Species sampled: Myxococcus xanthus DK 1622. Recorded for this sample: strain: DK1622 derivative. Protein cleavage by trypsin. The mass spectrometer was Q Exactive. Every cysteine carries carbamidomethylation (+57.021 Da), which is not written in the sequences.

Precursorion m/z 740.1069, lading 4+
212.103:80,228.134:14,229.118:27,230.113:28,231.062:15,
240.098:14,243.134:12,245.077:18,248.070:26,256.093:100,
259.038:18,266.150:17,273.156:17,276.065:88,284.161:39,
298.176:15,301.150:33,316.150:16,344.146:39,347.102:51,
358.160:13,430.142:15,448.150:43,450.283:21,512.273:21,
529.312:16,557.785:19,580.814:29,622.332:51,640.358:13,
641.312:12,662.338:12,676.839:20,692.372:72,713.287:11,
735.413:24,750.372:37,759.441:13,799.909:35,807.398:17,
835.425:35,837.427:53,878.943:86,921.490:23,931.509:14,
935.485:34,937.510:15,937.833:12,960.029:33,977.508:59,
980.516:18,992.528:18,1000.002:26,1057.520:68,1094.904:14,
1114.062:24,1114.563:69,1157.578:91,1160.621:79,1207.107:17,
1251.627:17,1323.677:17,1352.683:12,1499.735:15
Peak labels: y4-NH3^2 at 228.134, int ID at 229.118, int EL at 243.134, int DE at 245.077, a2 at 248.070, int PVS-H2O at 266.150, b2 at 276.065, int PVS at 284.161, int TPV at 298.176, int SID at 316.150, b3 at 347.102, int IDE at 358.160, b4-H2O at 430.142, b4 at 448.150, int PVSID at 512.273, y5 at 529.312, y10^2 at 557.785, int PVSIDE at 641.312, y12^2 at 676.839, y6 at 692.372, b7-H2O at 713.287, y13^2 at 750.372, y14^2 at 799.909, y7 at 807.398, y15^2 at 835.425, y23^3 at 837.427, y16^2 at 878.943, y17^2 at 935.485, y9 at 977.508, y18^2 at 1000.002, y19^2 at 1057.520, y20^2 at 1114.062, y10 at 1114.563, y21^2 at 1157.578, y22^2 at 1207.107, y11 at 1251.627, y12 at 1352.683, y13 at 1499.735
Hits:
1. DCATPVSIDELSAVFTHHGLDYGPSLR	high, 99%
Elemental formula: C129H197N35O43S
Monoisotopic mass: 2956.4025 Da
Error: -1.4 ppm
Intensity explained: 63%
From protein: Polyketide synthase type I (MXAN_4298, Q1D4F0)
Precursor neutral mass: 2956.398 Da
Order not fixed by the main ion series: D1-C2, G19-L20, G23-R27